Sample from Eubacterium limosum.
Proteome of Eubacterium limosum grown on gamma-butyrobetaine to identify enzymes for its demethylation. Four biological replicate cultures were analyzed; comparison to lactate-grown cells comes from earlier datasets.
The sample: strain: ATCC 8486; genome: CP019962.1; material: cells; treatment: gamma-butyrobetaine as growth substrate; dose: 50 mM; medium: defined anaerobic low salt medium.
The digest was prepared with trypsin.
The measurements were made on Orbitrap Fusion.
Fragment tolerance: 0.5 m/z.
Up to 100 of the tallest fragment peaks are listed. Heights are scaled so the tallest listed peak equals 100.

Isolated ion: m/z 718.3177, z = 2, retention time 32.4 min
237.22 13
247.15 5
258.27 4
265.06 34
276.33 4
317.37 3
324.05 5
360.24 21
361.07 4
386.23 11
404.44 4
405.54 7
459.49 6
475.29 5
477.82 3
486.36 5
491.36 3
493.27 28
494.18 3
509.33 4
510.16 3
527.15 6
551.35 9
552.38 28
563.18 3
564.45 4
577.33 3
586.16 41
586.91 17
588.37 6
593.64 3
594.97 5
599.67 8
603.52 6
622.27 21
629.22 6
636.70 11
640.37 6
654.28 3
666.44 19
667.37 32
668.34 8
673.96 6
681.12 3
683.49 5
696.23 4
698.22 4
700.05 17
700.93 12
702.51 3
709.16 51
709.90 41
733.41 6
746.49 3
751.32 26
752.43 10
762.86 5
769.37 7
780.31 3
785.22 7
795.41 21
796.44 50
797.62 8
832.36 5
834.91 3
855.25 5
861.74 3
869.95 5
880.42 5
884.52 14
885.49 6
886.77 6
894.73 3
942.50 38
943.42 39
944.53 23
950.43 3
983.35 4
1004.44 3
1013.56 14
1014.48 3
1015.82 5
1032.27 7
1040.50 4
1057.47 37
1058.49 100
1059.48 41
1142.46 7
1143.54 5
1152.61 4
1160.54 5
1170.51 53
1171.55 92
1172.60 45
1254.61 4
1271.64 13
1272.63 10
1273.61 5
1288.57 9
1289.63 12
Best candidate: YTIDFEDFEQ[Deamidated]K (prob. 99%)
Formula: C66H90N12O24
Monoisotopic mass: 1434.6191 Da
Precursor error: +1.2 ppm
Bonds covered: 9 of 10
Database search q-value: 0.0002
Neutral mass: 1434.621 Da
Order taken from the database: F8-E9
Interpreted peaks: [(276.33, "y2"), (552.38, "y4"), (667.37, "y5"), (796.44, "y6"), (943.42, "y7"), (1058.49, "y8"), (1171.55, "y9"), (586.16, "y9++"), (1272.63, "y10"), (636.70, "y10++"), (265.06, "b2"), (493.27, "b4"), (640.37, "b5"), (769.37, "b6"), (884.52, "b7"), (1160.54, "b9"), (1289.63, "b10"), (258.27, "y2-H2O"), (1040.50, "y8-H2O"), (1254.61, "y10-H2O"), (247.15, "b2-H2O"), (360.24, "b3-H2O"), (475.29, "b4-H2O"), (622.27, "b5-H2O"), (751.32, "b6-H2O"), (1013.56, "b8-H2O"), (1142.46, "b9-H2O"), (1271.64, "b10-H2O"), (237.22, "a2"), (709.16, "p-H2O++"), (361.07, "b3-H2O isotope"), (494.18, "b4 isotope"), (668.34, "y5 isotope"), (752.43, "b6-H2O isotope"), (797.62, "y6 isotope"), (885.49, "b7 isotope"), (944.53, "y7 isotope"), (1014.48, "b8-H2O isotope"), (1059.48, "y8 isotope"), (1143.54, "b9-H2O isotope"), (1172.60, "y9 isotope"), (1273.61, "y10 isotope")]